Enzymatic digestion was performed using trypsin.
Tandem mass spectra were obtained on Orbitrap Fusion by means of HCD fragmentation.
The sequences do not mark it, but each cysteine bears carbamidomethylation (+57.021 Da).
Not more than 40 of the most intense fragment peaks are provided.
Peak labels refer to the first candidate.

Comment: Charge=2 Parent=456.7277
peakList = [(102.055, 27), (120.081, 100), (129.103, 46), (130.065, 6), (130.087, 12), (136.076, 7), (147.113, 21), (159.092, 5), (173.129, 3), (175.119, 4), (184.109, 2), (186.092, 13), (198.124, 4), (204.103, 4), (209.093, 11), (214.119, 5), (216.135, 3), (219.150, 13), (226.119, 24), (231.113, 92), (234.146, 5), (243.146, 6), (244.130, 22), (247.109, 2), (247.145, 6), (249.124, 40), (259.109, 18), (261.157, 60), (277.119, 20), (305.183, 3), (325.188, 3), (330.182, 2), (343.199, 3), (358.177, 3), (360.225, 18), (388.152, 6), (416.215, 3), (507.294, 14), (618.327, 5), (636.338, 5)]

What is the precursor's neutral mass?
That works out to 911.441 Da: (m/z − 1.00728) × 2.

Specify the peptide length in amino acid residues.
7 residues.

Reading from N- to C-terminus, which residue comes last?
That is lysine (K).

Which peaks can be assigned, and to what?
120.081  imm. F
261.157  y2
129.103  y1-H2O
249.124  a2
102.055  a1
244.130  y2-NH3
147.113  y1
277.119  b2
259.109  b2-H2O
360.225  y3
507.294  y4
219.150  int. FV-CO
130.087  y1-NH3
247.145  int. FV
243.146  y2-H2O
388.152  b3-H2O
636.338  y5
618.327  y5-H2O
214.119  int. VN
343.199  y3-NH3

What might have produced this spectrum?
EFEFVNK (almost certain)

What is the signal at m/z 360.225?
The peak at m/z 360.225 comes from y3, that is, the last 3 residues (VNK), charge 1+.

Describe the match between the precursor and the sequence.
Calculation gives m/z 456.7267, hence an error of +2.2 ppm.

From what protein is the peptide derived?
Elongation factor G (fusA, Q8R602), residues 522 to 528.

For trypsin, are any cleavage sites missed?
There are none.